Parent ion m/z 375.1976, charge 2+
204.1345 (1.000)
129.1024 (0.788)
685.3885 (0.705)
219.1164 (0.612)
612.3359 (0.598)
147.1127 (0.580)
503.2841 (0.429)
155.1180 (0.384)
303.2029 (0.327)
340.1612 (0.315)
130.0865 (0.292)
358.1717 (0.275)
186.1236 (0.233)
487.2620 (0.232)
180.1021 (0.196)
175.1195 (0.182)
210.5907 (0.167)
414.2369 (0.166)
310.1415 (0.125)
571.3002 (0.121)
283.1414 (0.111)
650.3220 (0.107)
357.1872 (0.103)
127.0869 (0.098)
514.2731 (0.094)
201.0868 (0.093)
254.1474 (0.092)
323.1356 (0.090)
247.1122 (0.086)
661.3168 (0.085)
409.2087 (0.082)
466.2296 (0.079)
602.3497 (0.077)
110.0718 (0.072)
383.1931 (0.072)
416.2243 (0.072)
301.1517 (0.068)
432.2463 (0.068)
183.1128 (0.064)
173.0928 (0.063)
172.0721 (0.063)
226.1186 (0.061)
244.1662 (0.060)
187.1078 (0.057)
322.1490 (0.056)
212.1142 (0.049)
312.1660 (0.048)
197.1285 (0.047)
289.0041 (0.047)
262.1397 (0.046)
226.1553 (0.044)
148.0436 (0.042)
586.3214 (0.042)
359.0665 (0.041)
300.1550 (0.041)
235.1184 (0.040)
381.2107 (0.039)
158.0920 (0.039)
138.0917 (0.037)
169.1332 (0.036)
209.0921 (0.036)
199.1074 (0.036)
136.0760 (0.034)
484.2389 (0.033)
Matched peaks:
ion	m/z
y1	147.1127
y2	204.1345
y3	303.2029
y4	432.2463
y5	503.2841
y6	602.3497
b2	247.1122
y1-H2O	129.1024
y1-NH3	130.0865
y2-H2O	186.1236
y2-NH3	187.1078
y4-H2O	414.2369
b2-CH4SO	183.1128
b4-CH4SO	383.1931
a2	219.1164
int(VAE)	300.1550
Rank 1: M(+15.99)VAEVGK
Certainty: 0.99
Mods: oxidation on M1; Calculated monoisotopic mass: 748.3789 Da; Intensity explained: 47%; Backbone bonds with an ion: 6 of 6; Source protein: Aerobic glycerol-3-phosphate dehydrogenase (glpD, P18158); Position in protein: 82-88; Organism: Bacillus subtilis; Observed mass: 748.381 Da

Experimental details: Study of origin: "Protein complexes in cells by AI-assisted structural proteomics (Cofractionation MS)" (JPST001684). Sample species: Bacillus subtilis subsp. subtilis str. 168. Conditions of this sample: strain: 168. The digesting enzyme was trypsin. Instrument used: Q Exactive.